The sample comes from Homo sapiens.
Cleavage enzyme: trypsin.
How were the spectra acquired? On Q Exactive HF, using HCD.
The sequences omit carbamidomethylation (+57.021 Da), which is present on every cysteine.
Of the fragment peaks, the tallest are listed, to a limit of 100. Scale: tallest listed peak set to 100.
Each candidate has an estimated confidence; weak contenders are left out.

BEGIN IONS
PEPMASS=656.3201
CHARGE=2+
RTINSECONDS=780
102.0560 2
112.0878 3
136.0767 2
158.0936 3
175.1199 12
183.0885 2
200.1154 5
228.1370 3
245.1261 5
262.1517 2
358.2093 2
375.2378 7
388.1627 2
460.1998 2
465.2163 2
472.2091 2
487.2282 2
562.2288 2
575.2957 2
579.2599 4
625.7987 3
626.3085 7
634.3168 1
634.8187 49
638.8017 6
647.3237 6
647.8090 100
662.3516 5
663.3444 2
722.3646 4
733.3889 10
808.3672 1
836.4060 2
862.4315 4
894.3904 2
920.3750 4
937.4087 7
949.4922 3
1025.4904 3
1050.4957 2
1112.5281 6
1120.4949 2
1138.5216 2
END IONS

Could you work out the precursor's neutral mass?
Take the m/z, subtract 1.00728, multiply what remains by 2, and you get 1310.626 Da.

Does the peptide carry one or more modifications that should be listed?
Yes, it carries carbamylation on the N-terminus.

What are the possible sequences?
1. [+43.0058]-RSYEAGTEISR, probability 90%

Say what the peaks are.
102.06 -> E immonium | 112.09 -> R-NH3 immonium | 136.08 -> Y immonium | 158.09 -> y1-NH3 | 175.12 -> y1 | 200.12 -> b1 | 245.13 -> y2-NH3 | 262.15 -> y2 | 358.21 -> y3-NH3 | 375.24 -> y3 | 460.20 -> b8-H2O²⁺ | 562.23 -> b4-NH3 | 579.26 -> b4 | 647.32 -> prec-H2O²⁺ | 647.81 -> prec-NH3²⁺ | 662.35 -> y6 | 733.39 -> y7 | 808.37 -> b7 | 862.43 -> y8 | 920.38 -> b8-NH3 | 937.41 -> b8 | 1025.49 -> y9 | 1050.50 -> b9 | 1112.53 -> y10 | 1120.49 -> b10-NH3

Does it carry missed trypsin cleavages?
Yes: after R1 (1 in all).